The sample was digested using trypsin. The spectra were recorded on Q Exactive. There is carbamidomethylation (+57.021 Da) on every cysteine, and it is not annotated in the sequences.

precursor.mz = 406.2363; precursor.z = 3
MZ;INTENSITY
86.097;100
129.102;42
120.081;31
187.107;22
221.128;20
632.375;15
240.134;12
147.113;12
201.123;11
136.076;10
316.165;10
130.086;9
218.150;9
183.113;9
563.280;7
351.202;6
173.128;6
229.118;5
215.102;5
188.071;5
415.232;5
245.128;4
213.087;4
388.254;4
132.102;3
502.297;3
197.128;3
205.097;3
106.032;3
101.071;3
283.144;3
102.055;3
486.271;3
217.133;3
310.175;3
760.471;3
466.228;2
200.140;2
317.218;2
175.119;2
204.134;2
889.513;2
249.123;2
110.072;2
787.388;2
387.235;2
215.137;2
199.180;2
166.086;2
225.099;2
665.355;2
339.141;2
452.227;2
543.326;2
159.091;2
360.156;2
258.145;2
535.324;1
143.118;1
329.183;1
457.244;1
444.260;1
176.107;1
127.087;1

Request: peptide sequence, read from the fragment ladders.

The neutral mass is 1215.687 Da for the 3+ precursor at m/z 406.2363.

y series from the C-terminal end, starting value H2O + H+ (19.018):
y1 147.113: +128.095 = K
y2 218.150: +71.037 = A
y3 317.218: +99.068 = V
y4 388.254: +71.036 = A
y5 535.324: +147.070 = F
y6 632.375: +97.051 = P
y7 760.471: +128.096 = K
y8 889.513: +129.042 = E
Subtract the last y ion from the whole peptide (MH+): 327.18 = residues left unassigned

Together the steps give [gap 327.18]EKPFAVAK, with each open stretch written as its mass.

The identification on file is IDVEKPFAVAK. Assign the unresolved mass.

IDV accounts for the 327.18 gap (calc. 327.179).
Total: 1215.686 Da calculated, 1215.687 Da from the precursor.

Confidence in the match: 99%
Ion assignments:
  86.097 imm. L/I
  102.055 imm. E
  120.081 imm. F
  129.102 y1-H2O+
  130.086 y1-NH3+
  147.113 y1+
  187.107 DV-CO internal
  200.140 y2-H2O+
  201.123 a2+
  215.102 DV internal
  217.133 PF-CO internal
  218.150 y2+
  229.118 b2+
  240.134 EK-H2O internal
  245.128 PF internal
  258.145 EK internal
  310.175 b3-H2O+
  316.165 PFA internal
  317.218 y3+
  388.254 y4+
  415.232 PFAV internal
  444.260 KPFA internal
  486.271 PFAVA internal
  535.324 y5+
  632.375 y6+
  665.355 b6-NH3+
  760.471 y7+
  889.513 y8+